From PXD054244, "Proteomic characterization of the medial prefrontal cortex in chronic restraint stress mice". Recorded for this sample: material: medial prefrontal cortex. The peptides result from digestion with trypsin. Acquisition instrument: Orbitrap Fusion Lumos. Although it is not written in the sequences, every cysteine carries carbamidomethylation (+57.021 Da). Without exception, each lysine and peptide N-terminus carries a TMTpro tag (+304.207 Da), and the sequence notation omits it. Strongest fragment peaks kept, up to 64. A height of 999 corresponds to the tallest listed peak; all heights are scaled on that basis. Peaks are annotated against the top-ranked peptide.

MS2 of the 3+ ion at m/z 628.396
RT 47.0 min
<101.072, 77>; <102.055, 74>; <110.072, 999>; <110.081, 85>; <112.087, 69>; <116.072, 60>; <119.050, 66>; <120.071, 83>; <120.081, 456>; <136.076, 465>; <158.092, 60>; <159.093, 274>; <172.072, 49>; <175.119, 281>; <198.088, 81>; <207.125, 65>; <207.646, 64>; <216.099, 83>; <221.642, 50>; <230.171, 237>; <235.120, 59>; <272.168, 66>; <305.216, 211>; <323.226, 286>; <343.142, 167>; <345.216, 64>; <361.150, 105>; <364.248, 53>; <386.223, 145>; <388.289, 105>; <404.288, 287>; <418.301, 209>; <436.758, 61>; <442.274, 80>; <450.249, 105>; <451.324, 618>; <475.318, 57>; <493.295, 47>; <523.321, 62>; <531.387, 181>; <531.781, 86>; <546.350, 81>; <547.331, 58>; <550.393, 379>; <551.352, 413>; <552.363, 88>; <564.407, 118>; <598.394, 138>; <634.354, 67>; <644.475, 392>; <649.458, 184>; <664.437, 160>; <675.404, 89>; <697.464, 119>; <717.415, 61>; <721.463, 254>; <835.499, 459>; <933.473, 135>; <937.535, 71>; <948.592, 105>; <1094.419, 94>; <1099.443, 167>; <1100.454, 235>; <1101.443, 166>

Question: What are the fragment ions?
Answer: y1 at 451.324, y2 at 550.393, y3 at 649.458, b1 at 404.288, b2 at 551.352, b3 at 664.437, b4 at 721.463, b5 at 835.499, b6 at 948.592, F immonium at 120.081, whole tag at 305.216

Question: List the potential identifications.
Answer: VFIGNLNTAVVK
Probability correct: 99%

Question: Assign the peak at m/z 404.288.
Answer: That peak, m/z 404.288, is b1: the first residue (V), charge 1+.